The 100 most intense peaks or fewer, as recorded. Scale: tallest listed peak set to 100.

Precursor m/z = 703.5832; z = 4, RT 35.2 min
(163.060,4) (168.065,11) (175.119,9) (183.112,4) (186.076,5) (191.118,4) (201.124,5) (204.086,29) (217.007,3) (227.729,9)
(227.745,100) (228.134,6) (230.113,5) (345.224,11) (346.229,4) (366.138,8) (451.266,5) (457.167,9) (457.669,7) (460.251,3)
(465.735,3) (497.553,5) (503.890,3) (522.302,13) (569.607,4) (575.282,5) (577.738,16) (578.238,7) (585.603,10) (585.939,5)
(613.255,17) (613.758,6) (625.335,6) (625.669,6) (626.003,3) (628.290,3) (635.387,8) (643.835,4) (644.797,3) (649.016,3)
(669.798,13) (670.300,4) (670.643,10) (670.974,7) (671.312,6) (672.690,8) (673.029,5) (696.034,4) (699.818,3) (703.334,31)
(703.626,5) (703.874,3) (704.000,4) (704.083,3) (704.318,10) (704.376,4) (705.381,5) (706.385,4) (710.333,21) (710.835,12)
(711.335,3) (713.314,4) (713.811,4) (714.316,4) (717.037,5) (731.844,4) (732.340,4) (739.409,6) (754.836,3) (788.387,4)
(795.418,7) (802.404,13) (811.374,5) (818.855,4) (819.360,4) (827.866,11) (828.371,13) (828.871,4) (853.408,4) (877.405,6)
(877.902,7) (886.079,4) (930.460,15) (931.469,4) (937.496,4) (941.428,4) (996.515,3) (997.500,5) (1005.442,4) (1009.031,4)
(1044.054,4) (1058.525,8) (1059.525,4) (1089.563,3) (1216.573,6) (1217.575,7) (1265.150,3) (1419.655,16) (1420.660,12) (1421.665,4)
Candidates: {"HC[Carbamidomethyl]AYEHDIQALSTQVQQVQDDGLR": "99%"}
PTMs: carbamidomethylation on C2
Elemental formula: C117H183N37O42S
Mass error: -0.2 ppm
Bond coverage: 13 of 23
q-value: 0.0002
Precursor neutral mass: 2810.304 Da
Peaks accounted for:
175.119,y_1
345.224,y_3
346.229,y_3 isotope
457.167,b_7^2
457.669,b_7^2 isotope
460.251,y_4
465.735,y_8^2
575.282,y_5
577.738,b_9^2
578.238,b_9^2 isotope
613.255,b_10^2
613.758,b_10^2 isotope
669.798,b_11^2
670.300,b_11^2 isotope
670.643,b_17^3
670.974,b_17^3 isotope
671.312,b_17^3 2nd isotope
713.314,b_12^2
713.811,b_12^2 isotope
714.316,b_12^2 2nd isotope
754.836,b_13-H2O^2
802.404,y_7
818.855,b_14-H2O^2
819.360,b_14-NH3^2
827.866,b_14^2
828.371,b_14^2 isotope
828.871,b_14^2 2nd isotope
877.405,b_15^2
877.902,b_15^2 isotope
930.460,y_8
931.469,y_8 isotope
941.428,b_16^2
1058.525,y_9
1059.525,y_9 isotope

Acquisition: Protease for the digest: trypsin. Fragmentation mode: HCD.